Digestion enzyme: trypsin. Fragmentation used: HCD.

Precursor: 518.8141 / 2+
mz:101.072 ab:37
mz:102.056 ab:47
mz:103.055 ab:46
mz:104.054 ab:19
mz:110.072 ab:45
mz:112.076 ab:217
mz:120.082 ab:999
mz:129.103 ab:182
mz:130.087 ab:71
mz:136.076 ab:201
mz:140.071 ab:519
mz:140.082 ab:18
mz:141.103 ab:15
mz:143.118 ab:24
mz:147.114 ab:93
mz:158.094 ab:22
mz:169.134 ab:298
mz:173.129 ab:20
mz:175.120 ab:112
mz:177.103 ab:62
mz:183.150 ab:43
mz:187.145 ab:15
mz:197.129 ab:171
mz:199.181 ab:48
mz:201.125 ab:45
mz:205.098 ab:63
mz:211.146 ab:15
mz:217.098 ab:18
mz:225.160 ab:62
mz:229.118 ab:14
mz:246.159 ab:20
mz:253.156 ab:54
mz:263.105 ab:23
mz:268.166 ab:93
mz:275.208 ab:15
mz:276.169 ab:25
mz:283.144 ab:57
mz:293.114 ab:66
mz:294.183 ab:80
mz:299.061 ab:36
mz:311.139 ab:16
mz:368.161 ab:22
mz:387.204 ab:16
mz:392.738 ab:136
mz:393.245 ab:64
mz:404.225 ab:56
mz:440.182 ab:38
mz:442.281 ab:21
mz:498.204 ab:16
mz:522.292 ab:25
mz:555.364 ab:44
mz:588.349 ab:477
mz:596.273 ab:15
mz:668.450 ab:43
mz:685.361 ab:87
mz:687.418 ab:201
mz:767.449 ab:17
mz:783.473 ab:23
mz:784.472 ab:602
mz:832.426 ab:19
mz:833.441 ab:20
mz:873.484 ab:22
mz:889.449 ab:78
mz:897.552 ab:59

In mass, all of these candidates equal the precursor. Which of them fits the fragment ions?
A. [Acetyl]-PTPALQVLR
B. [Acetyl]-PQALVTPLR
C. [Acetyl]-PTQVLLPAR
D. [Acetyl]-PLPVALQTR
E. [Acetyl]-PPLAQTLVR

Candidate D.

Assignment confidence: 99%
Labelled peaks: 101.072 = Q immonium | 112.076 = a1 | 140.071 = b1 | 158.094 = y1-NH3 | 169.134 = PV-CO internal | 175.120 = y1 | 183.150 = LP-CO internal | 197.129 = PV internal | 211.146 = LP internal | 225.160 = a2 | 253.156 = b2 | 268.166 = PVA internal | 276.169 = y2 | 387.204 = y3-NH3 | 392.738 = y7++ | 404.225 = y3 | 588.349 = y5 | 687.418 = y6 | 767.449 = y7-NH3 | 784.472 = y7 | 897.552 = y8